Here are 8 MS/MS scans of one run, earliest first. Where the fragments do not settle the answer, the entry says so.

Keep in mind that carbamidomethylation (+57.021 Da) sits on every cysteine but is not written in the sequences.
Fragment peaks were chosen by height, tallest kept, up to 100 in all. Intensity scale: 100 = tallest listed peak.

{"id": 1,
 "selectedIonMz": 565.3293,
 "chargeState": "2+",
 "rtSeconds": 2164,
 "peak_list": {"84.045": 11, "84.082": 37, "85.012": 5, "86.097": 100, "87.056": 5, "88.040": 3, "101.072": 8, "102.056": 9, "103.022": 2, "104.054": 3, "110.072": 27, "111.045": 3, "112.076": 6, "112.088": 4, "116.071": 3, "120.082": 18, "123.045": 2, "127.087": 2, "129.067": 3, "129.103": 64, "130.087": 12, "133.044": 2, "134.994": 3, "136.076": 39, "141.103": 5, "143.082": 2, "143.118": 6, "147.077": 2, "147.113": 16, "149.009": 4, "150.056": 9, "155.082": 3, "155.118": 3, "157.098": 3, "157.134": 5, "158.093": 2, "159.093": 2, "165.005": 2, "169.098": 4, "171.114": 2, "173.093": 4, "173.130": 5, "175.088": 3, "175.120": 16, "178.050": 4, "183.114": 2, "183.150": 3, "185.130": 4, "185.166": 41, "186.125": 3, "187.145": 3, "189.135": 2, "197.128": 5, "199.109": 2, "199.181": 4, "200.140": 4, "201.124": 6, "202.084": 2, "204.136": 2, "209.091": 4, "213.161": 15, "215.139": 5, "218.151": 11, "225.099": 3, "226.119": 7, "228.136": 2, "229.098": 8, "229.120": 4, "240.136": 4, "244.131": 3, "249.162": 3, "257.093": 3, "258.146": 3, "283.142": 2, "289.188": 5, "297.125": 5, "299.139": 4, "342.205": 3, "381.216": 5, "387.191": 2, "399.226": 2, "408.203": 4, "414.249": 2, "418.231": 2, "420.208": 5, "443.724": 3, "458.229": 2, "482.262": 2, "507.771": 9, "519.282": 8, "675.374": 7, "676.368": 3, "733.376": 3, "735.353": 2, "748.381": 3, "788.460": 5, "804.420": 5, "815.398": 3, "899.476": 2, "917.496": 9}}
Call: LVEIK[Formyl]TEAAK
ID confidence: 0.90
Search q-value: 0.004
Residues the ladder does not order: L1-V2
Identified fragments:
immonium L/I: 86.097
y1-H2O: 129.103
a2: 185.166
immonium K-NH3: 84.082
y1: 147.113
b2: 213.161
y1-NH3: 130.087
y2: 218.151
immonium E-H2O: 84.045
y8: 917.496
immonium E: 102.056
y5: 519.282
y6: 675.374
y2-NH3: 201.124
y7: 788.460
int. EIK[Formyl]-H2O: 381.216
y3: 289.188
y2-H2O: 200.140
b3: 342.205
y8-H2O: 899.476
y4: 418.231
int. K[Formyl]TEA: 458.229
int. K[Formyl]TE: 387.191
int. EIK[Formyl]: 399.226

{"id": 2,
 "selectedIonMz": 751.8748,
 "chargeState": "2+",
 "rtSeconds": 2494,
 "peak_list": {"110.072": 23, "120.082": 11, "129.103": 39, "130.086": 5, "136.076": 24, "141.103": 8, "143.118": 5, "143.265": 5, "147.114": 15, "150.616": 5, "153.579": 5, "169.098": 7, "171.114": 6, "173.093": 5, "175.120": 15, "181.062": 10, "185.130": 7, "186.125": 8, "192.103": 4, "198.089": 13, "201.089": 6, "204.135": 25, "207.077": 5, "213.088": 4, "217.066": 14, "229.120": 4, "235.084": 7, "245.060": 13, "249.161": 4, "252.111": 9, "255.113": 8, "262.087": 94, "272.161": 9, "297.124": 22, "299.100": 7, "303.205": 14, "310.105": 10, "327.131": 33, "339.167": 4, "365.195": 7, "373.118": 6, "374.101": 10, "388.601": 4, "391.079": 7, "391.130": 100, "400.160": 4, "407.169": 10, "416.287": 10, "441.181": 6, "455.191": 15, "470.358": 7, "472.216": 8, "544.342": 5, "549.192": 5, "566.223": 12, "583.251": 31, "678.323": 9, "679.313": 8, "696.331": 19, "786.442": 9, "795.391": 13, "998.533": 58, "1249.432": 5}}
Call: M[Oxidation]NEIPDNQQIVGK isolated at M+1
ID confidence: 0.99
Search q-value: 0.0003
Residues the ladder does not order: M1-N2, P5-D6, N7-Q8
Identified fragments:
b3: 391.130
b2: 262.087
y9: 998.533
y1-H2O: 129.103
b3-CH4SO: 327.131
b5-H2O: 583.251
y2: 204.135
int. PDNQQI: 696.331
y1: 147.114
int. PDNQ: 455.191
y3: 303.205
b2-CH4SO: 198.089
b2-NH3: 245.060
b3-NH3: 374.101
y4: 416.287
y7: 786.442
y2-H2O: 186.125
b3-H2O: 373.118
y5: 544.342
y1-NH3: 130.086
int. PD: 213.088

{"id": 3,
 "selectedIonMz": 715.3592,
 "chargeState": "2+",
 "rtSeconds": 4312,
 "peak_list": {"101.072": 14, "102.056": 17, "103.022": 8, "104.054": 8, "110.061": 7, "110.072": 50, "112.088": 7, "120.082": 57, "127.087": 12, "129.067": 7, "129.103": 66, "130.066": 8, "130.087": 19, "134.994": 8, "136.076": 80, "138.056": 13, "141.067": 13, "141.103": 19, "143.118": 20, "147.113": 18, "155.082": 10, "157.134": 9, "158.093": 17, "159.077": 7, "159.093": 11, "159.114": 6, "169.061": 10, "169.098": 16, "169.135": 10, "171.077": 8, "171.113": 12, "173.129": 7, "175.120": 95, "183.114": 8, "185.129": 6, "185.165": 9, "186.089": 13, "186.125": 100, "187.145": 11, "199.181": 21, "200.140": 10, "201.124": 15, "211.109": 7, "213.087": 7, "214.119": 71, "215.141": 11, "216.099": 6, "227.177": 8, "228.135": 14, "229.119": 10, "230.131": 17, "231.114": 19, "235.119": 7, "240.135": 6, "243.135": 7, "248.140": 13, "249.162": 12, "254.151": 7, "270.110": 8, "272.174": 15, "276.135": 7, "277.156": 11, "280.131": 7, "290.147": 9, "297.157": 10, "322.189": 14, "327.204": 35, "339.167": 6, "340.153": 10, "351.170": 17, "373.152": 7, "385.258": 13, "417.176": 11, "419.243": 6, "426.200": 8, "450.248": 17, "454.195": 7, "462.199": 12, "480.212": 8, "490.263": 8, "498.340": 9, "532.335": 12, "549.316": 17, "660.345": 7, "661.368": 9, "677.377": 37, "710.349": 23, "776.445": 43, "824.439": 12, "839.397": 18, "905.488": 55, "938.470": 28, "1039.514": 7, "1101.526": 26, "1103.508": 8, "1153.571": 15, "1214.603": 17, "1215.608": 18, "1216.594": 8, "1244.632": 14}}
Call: QFNTNYELIMR isolated at M+1
ID confidence: 0.99
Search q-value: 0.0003
Residues the ladder does not order: Q1-F2, I9-M10
Identified fragments:
y1: 175.120
immonium Y: 136.076
immonium F: 120.082
y7: 938.470
immonium E: 102.056
y1-NH3: 158.093
y9: 1153.571
a1: 101.072
y5-H2O²⁺: 322.189
a2: 248.140
y4: 532.335
y6: 824.439
y5: 661.368
immonium M: 104.054
immonium R-NH3: 112.088
y8: 1039.514
b3-NH3: 373.152
b2: 276.135
y3: 419.243

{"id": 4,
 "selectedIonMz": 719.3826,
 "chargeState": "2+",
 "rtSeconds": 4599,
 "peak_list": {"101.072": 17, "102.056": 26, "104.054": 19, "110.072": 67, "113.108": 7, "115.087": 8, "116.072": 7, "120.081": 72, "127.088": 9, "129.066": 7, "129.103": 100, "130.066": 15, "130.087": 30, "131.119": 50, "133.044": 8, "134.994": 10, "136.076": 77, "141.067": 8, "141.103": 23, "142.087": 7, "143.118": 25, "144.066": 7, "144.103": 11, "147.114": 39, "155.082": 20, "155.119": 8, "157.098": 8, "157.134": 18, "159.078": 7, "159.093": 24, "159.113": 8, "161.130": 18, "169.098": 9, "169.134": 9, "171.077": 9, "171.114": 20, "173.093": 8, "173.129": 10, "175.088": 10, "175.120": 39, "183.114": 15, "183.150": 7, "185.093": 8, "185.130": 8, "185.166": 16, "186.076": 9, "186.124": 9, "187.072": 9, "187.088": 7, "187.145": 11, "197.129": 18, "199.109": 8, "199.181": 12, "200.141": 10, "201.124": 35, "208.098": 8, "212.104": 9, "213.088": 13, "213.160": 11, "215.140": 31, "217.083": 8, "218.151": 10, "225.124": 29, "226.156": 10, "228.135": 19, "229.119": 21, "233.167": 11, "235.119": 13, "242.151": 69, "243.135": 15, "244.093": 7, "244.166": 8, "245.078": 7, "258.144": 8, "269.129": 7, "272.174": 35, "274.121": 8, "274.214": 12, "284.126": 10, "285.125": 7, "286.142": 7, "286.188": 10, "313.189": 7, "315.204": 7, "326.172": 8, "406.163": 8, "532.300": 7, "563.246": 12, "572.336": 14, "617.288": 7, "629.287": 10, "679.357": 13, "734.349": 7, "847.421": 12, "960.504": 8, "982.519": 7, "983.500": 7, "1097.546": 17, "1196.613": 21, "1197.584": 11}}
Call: IQVDTTTFEE[Methyl]IK
ID confidence: 0.30
Lower-ranked matches: IQVDTTTFE[Methyl]EIK, 0.30; IQVDTTTFEEIK[Methyl], 0.15
Positional isomers that this scan does not fully resolve.
Identified fragments for the leading candidate:
y1-H2O: 129.103
immonium F: 120.081
b2: 242.151
y1: 147.114
y1-NH3: 130.087
b2-NH3: 225.124
immonium E: 102.056
y10: 1196.613
y9: 1097.546
immonium Q: 101.072
y4: 532.300
y8: 982.519

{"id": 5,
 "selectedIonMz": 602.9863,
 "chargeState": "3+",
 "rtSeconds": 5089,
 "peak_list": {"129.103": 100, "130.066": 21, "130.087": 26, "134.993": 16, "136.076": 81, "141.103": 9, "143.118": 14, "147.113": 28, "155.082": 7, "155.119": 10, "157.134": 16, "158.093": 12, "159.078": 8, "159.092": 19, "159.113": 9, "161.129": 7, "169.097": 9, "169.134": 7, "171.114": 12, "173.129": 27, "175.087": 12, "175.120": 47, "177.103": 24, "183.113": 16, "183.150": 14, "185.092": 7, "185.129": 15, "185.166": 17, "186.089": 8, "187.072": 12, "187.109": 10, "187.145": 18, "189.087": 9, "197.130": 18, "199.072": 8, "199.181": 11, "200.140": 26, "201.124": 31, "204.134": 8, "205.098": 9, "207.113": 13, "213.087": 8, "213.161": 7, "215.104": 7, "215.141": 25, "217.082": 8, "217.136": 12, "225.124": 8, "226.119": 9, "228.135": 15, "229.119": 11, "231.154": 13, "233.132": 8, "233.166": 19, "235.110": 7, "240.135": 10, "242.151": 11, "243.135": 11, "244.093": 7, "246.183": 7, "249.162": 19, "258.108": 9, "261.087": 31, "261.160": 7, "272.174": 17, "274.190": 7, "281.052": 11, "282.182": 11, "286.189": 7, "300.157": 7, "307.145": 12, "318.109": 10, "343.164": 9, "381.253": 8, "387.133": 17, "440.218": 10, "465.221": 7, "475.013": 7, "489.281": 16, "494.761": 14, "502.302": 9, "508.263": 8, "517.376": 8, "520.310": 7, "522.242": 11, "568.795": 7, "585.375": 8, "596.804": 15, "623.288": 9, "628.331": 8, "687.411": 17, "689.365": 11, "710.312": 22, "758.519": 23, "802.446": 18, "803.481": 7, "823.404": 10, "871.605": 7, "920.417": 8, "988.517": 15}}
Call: ELQSLGIEIISTGGTCK isolated at M+1
ID confidence: 0.90
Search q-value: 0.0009
Residues the ladder does not order: E1-L2, Q3-G6, I7-I9, G14-T15
Identified fragments:
y1-H2O: 129.103
y1: 147.113
y1-NH3: 130.087
a2: 215.141
y7: 710.312
y2: 307.145
y5: 522.242
b2: 243.135
b4-H2O: 440.218
y8: 823.404
y6: 623.288
b6: 628.331
b2-H2O: 225.124
y4: 465.221

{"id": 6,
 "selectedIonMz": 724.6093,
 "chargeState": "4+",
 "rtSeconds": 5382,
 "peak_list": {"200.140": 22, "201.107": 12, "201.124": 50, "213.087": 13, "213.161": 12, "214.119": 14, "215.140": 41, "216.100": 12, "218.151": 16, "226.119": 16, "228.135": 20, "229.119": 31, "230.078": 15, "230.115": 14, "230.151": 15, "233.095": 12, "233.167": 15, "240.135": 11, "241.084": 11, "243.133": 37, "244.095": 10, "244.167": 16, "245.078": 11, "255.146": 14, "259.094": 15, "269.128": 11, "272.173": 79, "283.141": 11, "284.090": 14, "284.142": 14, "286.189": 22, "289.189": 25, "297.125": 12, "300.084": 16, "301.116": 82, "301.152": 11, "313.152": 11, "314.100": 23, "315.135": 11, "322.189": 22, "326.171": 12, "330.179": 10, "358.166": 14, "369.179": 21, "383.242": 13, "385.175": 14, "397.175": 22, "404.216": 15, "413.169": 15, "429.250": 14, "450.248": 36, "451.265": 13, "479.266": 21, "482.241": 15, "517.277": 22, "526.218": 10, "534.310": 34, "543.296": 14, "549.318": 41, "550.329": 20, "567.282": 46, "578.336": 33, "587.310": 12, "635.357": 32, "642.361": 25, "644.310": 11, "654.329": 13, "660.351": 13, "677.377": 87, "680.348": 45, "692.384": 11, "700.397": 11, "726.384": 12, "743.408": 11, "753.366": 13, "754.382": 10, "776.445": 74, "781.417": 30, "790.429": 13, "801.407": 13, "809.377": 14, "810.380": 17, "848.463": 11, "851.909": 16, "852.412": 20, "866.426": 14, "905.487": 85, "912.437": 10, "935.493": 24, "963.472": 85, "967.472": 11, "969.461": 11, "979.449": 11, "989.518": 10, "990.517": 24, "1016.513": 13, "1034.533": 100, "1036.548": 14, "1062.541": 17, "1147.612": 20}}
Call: SNKVNVTIDGKDYQFDTGMTIYDAAK isolated at M+1
ID confidence: 0.99
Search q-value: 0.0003
Residues the ladder does not order: S1-K3, I8-T17, G18-M19, T20-I21, A25-K26
Identified fragments:
b17²⁺: 963.472
y2-NH3: 201.124
y5: 567.282
y7: 781.417
b6: 642.361
y3: 289.189
y2-H2O: 200.140
y2: 218.151
y4: 404.216
y5²⁺: 284.142
b5: 543.296
b4: 429.250
b7-NH3: 726.384
b7: 743.408
b3-NH3: 313.152
b3: 330.179

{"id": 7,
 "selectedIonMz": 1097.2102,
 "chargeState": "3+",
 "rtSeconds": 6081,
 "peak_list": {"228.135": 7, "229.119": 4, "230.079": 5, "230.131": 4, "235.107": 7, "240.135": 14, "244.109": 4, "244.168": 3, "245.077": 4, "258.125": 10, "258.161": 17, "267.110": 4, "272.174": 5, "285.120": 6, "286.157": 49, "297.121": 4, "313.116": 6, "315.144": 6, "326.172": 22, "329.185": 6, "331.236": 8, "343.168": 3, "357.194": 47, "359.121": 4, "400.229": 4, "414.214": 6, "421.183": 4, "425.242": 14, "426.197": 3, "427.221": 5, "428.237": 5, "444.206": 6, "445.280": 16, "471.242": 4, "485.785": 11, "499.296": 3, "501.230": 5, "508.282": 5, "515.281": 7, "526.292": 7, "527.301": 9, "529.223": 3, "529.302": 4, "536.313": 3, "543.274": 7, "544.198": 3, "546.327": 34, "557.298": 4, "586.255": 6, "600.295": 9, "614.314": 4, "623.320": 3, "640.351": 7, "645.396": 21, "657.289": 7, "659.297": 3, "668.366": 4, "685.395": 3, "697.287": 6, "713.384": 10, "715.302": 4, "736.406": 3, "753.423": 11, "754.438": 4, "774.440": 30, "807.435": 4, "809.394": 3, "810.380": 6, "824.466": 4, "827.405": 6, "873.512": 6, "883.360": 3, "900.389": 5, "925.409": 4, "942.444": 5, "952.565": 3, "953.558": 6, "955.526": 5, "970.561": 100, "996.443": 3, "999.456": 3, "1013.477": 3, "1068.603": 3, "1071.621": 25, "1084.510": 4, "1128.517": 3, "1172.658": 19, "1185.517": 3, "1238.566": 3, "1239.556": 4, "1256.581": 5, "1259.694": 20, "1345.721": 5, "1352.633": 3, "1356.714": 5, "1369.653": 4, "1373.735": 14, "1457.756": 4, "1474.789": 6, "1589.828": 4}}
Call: VWAWGLNDEGQLGDGTNTNSTTPVEVTNLAK isolated at M+2
ID confidence: 0.95
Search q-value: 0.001
Residues the ladder does not order: V1-W2, N7-D8, E9-G10, G13-N17, L29-K31
Identified fragments:
y9: 970.561
b2: 286.157
b3: 357.194
y5: 546.327
y7: 774.440
y10: 1071.621
int. PVE: 326.172
y6: 645.396
y12: 1259.694
y11: 1172.658
a2: 258.161
y4: 445.280
int. PVEV: 425.242
y13: 1373.735
y9²⁺: 485.785
b6: 713.384
int. WA: 258.125
y10-H2O²⁺: 527.301
b5: 600.295
y3: 331.236
int. LN: 228.135
int. PVEVT: 526.292
b4: 543.274
a4: 515.281
y14: 1474.789
int. AWG: 315.144
int. WAW: 444.206
int. TNL: 329.185
y8: 873.512
b11: 1256.581
int. WAWG: 501.230
int. TPVE: 427.221
int. ND: 230.079
y13-NH3: 1356.714
b8: 942.444
int. WA-CO: 230.131
b11-NH3: 1239.556
y14-NH3: 1457.756
int. WG: 244.109
b12: 1369.653
y5-NH3: 529.302
int. NDE: 359.121
int. VE: 229.119
int. DE: 245.077
b12-NH3: 1352.633
b10: 1128.517
y10²⁺: 536.313
b11-H2O: 1238.566

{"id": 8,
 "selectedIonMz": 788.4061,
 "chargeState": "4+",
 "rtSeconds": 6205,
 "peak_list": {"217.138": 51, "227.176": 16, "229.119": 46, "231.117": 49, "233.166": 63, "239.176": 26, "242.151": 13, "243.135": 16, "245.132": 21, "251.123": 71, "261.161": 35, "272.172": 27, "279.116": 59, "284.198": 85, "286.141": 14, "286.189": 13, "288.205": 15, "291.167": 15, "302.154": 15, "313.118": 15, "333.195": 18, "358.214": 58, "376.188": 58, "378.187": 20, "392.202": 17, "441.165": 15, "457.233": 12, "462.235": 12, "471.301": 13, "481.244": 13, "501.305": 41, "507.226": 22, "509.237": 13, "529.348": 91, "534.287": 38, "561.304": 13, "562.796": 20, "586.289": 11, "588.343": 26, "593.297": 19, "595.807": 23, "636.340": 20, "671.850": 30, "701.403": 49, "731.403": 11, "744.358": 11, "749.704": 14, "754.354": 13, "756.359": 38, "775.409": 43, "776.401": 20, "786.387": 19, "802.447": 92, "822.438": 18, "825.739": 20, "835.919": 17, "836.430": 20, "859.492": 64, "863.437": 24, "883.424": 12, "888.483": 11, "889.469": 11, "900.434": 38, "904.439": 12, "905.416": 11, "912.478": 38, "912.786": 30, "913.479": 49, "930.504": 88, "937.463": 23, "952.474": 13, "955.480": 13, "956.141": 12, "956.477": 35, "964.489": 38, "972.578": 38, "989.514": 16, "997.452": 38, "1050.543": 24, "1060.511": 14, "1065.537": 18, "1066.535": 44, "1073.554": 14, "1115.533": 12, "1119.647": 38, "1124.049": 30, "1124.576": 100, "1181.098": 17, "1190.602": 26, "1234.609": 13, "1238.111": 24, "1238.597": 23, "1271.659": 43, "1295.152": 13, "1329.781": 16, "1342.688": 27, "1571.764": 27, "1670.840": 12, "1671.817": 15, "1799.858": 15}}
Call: LAVMFLDLDGFKEVNDAFGHQTGDQLLR isolated at M+1
ID confidence: 0.99
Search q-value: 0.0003
Residues the ladder does not order: L1-V3, M4-F5, D7-L8, G10-F11, N15-D16, G23-D24, Q25-L26, L27-R28
Identified fragments:
y10: 1124.576
y7: 802.447
y4: 529.348
y8: 930.504
b3: 284.198
int. MF-CO: 251.123
int. FL-CO: 233.166
int. MF: 279.116
int. FLD: 376.188
int. VM: 231.117
y8-NH3: 913.479
y6: 701.403
int. LD: 229.119
y19²⁺: 1066.535
y11: 1271.659
y17²⁺: 964.489
y16²⁺: 900.434
y9²⁺: 534.287
int. FL: 261.161
y25³⁺+i: 956.477
y20²⁺: 1124.049
y12²⁺: 671.850
y14: 1571.764
y12: 1342.688
y22²⁺: 1238.111
y23³⁺: 863.437
y9-NH3: 1050.543
int. MFLD: 507.226
y10²⁺: 562.796
y22³⁺: 825.739
int. VMF: 378.187
y11²⁺: 636.340
y14²⁺: 786.387
int. GFK: 333.195
int. MFL: 392.202
y15²⁺: 835.919
int. LL: 227.176
y16: 1799.858
int. AVM: 302.154
y2: 288.205
y20³⁺: 749.704
int. LDG: 286.141
int. QL: 242.151
y17-H2O²⁺: 955.480
y20-NH3²⁺: 1115.533
y15: 1670.840
y25³⁺: 956.141
int. LDLD: 457.233
int. GFKE: 462.235

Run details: Species listed for the study: Candidatus Kuenenia stuttgartensis and Candidatus Brocadia sapporoensis. Sample details: material: enrichment culture biomass. The enzyme used for digestion was trypsin. The instrument in this experiment was Q Exactive; ions were fragmented by HCD.